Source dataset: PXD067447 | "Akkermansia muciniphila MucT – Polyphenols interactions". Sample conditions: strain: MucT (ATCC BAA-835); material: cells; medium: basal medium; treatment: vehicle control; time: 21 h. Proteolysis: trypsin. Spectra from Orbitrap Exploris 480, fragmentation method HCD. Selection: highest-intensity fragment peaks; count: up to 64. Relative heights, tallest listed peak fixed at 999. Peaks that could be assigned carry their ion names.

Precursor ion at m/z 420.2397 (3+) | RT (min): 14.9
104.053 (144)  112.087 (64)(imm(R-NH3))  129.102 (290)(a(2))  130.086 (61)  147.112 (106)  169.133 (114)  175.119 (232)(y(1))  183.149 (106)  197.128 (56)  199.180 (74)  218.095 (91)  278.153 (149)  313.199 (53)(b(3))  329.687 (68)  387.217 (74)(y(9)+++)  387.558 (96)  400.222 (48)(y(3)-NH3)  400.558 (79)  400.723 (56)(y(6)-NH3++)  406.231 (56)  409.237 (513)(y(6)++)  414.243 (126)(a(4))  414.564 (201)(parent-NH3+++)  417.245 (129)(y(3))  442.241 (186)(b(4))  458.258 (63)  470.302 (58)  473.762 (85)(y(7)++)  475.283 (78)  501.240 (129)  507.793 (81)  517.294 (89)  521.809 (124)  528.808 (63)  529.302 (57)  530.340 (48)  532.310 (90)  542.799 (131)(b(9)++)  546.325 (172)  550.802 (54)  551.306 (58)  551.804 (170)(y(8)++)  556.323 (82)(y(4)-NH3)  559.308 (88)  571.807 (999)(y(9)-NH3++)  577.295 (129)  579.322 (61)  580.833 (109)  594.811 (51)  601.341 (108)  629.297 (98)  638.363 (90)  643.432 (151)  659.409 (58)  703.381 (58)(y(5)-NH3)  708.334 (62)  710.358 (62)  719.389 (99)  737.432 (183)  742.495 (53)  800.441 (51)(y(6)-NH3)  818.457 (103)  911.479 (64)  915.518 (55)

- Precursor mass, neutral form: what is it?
  1257.697 Da [(m/z − 1.00728) × 3].

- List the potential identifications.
  VGREPFRLER
Conf.: secure
Next best: none